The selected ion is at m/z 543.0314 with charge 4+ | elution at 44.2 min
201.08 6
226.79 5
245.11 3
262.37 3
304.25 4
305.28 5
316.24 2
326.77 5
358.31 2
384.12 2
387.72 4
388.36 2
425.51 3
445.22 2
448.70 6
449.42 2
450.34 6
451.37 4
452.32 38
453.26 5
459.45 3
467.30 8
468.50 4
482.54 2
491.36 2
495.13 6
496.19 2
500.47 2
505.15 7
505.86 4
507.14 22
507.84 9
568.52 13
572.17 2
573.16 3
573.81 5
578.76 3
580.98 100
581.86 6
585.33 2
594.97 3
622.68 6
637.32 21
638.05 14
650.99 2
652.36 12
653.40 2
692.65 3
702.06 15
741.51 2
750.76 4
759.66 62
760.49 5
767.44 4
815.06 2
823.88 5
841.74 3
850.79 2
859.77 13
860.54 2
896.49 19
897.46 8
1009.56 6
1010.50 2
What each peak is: y2 at 304.25, y3 at 467.30, y6^2+ at 580.98, y7^2+ at 637.32, y8^2+ at 702.06, y9^2+ at 759.66, y11^2+ at 859.77, b1 at 452.32, b3 at 652.36, b4 at 767.44, b5 at 896.49, b6 at 1009.56, b1 M+1 at 453.26, b3 M+1 at 653.40, b5 M+1 at 897.46, b6 M+1 at 1010.50
Peptide: (itraq8)-M(ox)AEDELFNK(itraq8)YER
Confidence: very high, 99%
Modifications: an iTRAQ 8-plex tag on the N-terminus, oxidation on M1 and an iTRAQ 8-plex tag on K9 | Formula: C81[13C]14H149N23[15N]2O30S | Precursor mass error: -3.1 ppm | Intensity explained: 60% | Bond coverage: 7 of 11 | Source protein: Nuclear pore complex protein Nup107 (Nup107, P52590) | Order not shown by the fragments: A2-E3, F7-K9, E11-R12

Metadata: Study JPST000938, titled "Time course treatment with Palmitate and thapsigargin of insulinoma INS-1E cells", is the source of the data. The analysed material came from Rattus rattus. The sample: material: INS-1E insulinoma cells; strain: INS-1E. Protease for the digest: trypsin. Instrument: LTQ Orbitrap Velos, CID. Expect fragment mass errors of up to 0.5 m/z.